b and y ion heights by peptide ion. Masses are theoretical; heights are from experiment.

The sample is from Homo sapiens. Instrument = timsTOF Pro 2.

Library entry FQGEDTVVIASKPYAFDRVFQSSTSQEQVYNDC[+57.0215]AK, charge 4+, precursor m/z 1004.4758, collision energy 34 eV
499.224: 83 (y8++)
607.250: 61 (y5+)
638.333: 100 (b12++)
770.314: 58 (y6+)
1126.483: 16 (y9+)
1147.563: 52 (b11+)

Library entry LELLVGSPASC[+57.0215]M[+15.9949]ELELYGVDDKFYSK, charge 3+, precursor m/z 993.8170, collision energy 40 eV
243.134: 48 (b2+)
356.218: 67 (b3+)
469.302: 83 (b4+)
568.370: 82 (b5+)
625.392: 25 (b6+)
672.372: 29 (y5+)
712.424: 74 (b7+)
902.425: 32 (y7+)
926.937: 34 (y15++)
967.546: 34 (b10+)
1058.515: 34 (y9+)
1085.987: 53 (y18++)
1134.514: 100 (y19++)
1178.030: 58 (y20++)
1206.540: 41 (y21++)
1218.587: 56 (b22++)
1256.075: 5 (y22++)
1312.617: 42 (y23++)
1369.159: 56 (y24++)

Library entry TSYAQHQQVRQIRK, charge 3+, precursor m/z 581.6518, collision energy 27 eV
464.296: 56 (y7++)
596.855: 76 (y9++)
660.884: 100 (y10++)
688.305: 27 (b6+)
696.403: 57 (y11++)
777.934: 7 (y12++)
816.363: 59 (b7+)
944.422: 28 (b8+)

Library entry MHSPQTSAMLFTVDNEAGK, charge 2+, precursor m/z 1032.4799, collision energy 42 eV
269.107: 40 (b2+)
275.171: 100 (y3+)
356.139: 49 (b3+)
518.257: 51 (y5+)
682.298: 13 (b6+)
833.400: 55 (y8+)
971.407: 40 (b9+)
980.468: 16 (y9+)
1084.491: 44 (b10+)
1382.662: 11 (y13+)
1431.676: 32 (b13+)

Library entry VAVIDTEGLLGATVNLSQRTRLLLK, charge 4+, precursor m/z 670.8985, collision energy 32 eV
270.181: 40 (b3+)
383.265: 48 (b4+)
498.292: 40 (b5+)
557.856: 54 (y9++)
671.420: 62 (y11++)
720.954: 46 (y12++)
728.383: 45 (b7+)
771.478: 45 (y13++)
785.404: 49 (b8+)
806.996: 49 (y14++)
835.507: 100 (y15++)
892.049: 32 (y16++)
898.488: 57 (b9+)
948.591: 38 (y17++)
977.102: 42 (y18++)
1011.572: 35 (b10+)
1041.623: 38 (y19++)
1092.147: 25 (y20++)
1149.661: 30 (y21++)

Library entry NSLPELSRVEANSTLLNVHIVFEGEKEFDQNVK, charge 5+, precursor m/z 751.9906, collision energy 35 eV
315.166: 64 (b3+)
360.224: 81 (y3+)
488.283: 14 (y4+)
504.261: 89 (y8++)
597.293: 62 (y10++)
598.817: 99 (b11++)
603.310: 58 (y5+)
699.355: 54 (b13++)
749.878: 100 (b14++)
750.378: 25 (y6+)
784.883: 87 (y13++)
841.425: 75 (y14++)
879.421: 68 (y7+)
897.479: 39 (b8+)
909.955: 63 (y15++)
959.489: 70 (y16++)
1007.516: 54 (y8+)
1016.510: 43 (y17++)
1073.052: 60 (y18++)
1125.590: 88 (b10+)
1129.594: 41 (y19++)
1193.580: 43 (y10+)
1223.634: 46 (y21++)
1282.179: 42 (b23++)
1380.696: 51 (y24++)
1397.702: 70 (b13+)
1430.230: 6 (y25++)

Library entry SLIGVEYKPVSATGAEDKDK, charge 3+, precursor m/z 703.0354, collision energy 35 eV
314.207: 26 (b3+)
371.229: 19 (b4+)
390.235: 26 (y3+)
432.209: 37 (y8++)
467.727: 27 (y9++)
470.297: 27 (b5+)
505.262: 11 (y4+)
511.243: 26 (y10++)
543.813: 30 (b10++)
587.329: 17 (b11++)
609.304: 50 (y12++)
634.304: 29 (y5+)
673.352: 31 (y13++)
673.372: 20 (b13++)
705.341: 24 (y6+)
754.883: 18 (y14++)
762.363: 32 (y7+)
762.403: 13 (b7+)
819.404: 39 (y15++)
859.436: 13 (b17++)
863.411: 26 (y8+)
868.939: 37 (y16++)
897.449: 100 (y17++)
934.448: 23 (y9+)
953.991: 30 (y18++)
980.997: 19 (b19++)
1021.480: 12 (y10+)
1086.619: 2 (b10+)
1120.548: 26 (y11+)
1173.651: 11 (b11+)
1217.601: 30 (y12+)
1244.688: 5 (b12+)
1345.696: 13 (y13+)
1345.736: 7 (b13+)

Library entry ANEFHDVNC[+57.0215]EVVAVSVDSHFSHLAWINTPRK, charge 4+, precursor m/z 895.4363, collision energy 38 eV
462.198: 100 (b4+)
493.283: 47 (y8++)
501.314: 21 (y4+)
599.257: 55 (b5+)
608.738: 53 (b10++)
615.357: 7 (y5+)
658.272: 74 (b11++)
707.806: 93 (b12++)
714.284: 50 (b6+)
728.441: 29 (y6+)
743.325: 81 (b13++)
792.859: 94 (b14++)
847.450: 86 (y14++)
904.963: 94 (y15++)
914.521: 60 (y7+)
927.396: 33 (b8+)
954.497: 42 (y16++)
985.558: 7 (y8+)
998.013: 89 (y17++)
1047.548: 59 (y18++)
1055.468: 59 (b19++)
1083.066: 67 (y19++)
1087.426: 12 (b9+)
1132.600: 55 (y20++)
1216.469: 54 (b10+)
1315.537: 49 (b11+)
1333.109: 30 (b24++)
1469.801: 6 (y12+)